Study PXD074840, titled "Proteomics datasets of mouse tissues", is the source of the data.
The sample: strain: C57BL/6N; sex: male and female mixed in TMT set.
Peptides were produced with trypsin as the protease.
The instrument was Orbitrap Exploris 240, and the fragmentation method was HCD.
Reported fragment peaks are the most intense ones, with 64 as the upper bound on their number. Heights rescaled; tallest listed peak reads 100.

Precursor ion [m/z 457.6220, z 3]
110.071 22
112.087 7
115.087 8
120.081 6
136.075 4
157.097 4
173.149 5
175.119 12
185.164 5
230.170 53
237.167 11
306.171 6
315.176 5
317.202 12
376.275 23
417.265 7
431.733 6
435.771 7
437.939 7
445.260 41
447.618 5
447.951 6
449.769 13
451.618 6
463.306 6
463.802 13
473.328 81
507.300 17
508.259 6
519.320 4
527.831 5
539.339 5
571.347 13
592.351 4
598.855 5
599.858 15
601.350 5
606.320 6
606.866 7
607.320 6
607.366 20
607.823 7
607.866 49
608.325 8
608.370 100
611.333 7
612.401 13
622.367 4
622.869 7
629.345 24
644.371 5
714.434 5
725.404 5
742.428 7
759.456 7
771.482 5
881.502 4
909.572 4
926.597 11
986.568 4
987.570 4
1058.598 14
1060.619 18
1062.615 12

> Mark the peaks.
376.275 -> y1, 473.328 -> y2, 237.167 -> y2(2+), 926.597 -> y6, 463.802 -> y6(2+), 527.831 -> y7(2+), 317.202 -> b1, 445.260 -> b2, 629.345 -> b4, 742.428 -> b5, 449.769 -> b6(2+), 612.401 -> y3-17, 909.572 -> y6-17, 519.320 -> y7-17(2+), 611.333 -> b4-18, 725.404 -> b5-17, 881.502 -> b6-17, 417.265 -> a2, 601.350 -> a4, 714.434 -> a5, 451.618 -> prec-18(3+), 112.087 -> imm(R-17), 230.170 -> cleaved tag

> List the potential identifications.
(+229.16)-SQPSLRPK(+229.16)
Probability: 99%

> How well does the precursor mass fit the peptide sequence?
Referenced to the computed m/z of 457.6222, the error is -0.4 ppm.

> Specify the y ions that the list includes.
y1, y2, y6 and y7.

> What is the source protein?
Collagen alpha-2(I) chain (Col1a2, Q01149), residues 1130 to 1137.

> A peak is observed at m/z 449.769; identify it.
The annotation at m/z 449.769 is b6(2+), which stands for the first 6 residues (SQPSLR), charge 2+.